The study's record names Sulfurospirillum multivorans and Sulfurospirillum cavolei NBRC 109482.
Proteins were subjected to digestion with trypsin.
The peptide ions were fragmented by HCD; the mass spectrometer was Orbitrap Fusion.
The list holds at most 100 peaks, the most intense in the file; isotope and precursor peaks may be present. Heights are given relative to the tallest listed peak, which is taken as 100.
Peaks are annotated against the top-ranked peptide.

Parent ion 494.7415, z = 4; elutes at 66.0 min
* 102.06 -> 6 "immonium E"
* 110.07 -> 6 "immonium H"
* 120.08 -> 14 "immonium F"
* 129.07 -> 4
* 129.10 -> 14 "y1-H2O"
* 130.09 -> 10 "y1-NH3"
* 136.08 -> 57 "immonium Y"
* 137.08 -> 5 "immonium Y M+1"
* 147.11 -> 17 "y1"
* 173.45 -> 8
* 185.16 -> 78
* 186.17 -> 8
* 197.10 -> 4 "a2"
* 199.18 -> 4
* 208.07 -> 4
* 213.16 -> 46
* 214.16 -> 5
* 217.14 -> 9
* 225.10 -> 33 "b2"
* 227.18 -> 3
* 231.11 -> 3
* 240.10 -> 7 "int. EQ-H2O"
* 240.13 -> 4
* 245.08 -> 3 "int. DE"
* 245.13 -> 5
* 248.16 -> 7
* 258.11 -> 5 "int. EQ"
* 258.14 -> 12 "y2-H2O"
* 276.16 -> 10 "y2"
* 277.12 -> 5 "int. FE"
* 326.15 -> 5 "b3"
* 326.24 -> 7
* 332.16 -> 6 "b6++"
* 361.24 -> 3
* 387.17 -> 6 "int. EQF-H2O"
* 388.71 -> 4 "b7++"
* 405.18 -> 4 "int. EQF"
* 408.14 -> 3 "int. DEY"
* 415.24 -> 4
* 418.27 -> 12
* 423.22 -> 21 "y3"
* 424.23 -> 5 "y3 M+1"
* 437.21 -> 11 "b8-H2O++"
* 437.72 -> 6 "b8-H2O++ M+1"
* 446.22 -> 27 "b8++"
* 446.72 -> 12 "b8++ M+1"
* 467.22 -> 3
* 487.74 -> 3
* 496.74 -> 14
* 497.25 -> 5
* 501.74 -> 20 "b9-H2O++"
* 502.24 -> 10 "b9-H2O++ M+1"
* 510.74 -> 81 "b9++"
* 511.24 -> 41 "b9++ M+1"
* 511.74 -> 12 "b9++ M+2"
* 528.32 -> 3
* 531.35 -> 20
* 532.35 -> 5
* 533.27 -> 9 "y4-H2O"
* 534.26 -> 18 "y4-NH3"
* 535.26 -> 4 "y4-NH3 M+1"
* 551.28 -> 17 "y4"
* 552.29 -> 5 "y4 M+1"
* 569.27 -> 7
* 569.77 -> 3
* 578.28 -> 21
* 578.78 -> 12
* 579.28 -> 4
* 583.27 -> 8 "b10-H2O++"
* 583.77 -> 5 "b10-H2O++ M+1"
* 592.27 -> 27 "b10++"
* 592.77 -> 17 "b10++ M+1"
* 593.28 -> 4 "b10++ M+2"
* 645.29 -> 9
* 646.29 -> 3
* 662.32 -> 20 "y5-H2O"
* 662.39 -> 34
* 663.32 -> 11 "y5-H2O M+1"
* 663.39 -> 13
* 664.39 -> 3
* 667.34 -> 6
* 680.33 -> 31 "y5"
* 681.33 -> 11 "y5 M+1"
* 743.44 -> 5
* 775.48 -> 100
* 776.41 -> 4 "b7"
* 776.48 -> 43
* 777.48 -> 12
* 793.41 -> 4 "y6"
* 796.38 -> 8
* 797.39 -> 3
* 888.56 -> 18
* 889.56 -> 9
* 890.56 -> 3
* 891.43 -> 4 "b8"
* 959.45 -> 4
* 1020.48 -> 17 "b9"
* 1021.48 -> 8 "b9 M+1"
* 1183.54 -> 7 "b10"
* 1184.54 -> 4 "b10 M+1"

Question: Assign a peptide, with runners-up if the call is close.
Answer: SHTLSHLDEYLEQFEK
Certainty: 99%
Competing matches: n/a